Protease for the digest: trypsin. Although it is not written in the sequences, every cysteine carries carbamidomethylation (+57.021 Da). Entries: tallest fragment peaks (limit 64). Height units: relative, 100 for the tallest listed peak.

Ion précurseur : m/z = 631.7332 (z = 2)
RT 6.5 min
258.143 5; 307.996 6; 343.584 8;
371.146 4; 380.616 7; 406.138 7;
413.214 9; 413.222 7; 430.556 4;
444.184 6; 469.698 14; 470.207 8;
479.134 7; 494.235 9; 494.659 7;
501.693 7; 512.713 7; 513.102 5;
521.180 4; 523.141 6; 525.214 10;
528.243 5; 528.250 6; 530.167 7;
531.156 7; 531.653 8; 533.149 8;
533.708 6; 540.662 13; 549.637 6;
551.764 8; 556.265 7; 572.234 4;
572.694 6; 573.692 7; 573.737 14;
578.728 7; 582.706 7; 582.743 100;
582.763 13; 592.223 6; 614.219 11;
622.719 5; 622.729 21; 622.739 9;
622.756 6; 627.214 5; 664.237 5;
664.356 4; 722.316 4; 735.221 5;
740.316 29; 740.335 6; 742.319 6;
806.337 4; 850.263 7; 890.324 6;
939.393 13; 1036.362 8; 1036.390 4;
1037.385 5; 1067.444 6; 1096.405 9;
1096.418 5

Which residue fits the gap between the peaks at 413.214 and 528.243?
The separation is 115.029, consistent with aspartate (D) at residue mass 115.027.

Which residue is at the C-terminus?
Lysine, symbol K.

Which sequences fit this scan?
PES[Phospho]EPDDHEK
Chance of being right: 99%

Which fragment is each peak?
258.143  y2-H2O
413.214  y3
469.698  y8-H3PO4++
523.141  b4
528.243  y4
582.743  p-H3PO4++
622.729  p-H2O++
722.316  y6-H2O
735.221  b6
740.316  y6
850.263  b7
1036.362  y8
1067.444  y9-H3PO4

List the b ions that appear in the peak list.
b4, b6 and b7.

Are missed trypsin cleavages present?
None present.

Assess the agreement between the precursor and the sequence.
Calculated m/z 631.7323 implies an error of +1.5 ppm.

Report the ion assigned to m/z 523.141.
m/z 523.141: b4, the first 4 residues (PESE), charge 1+.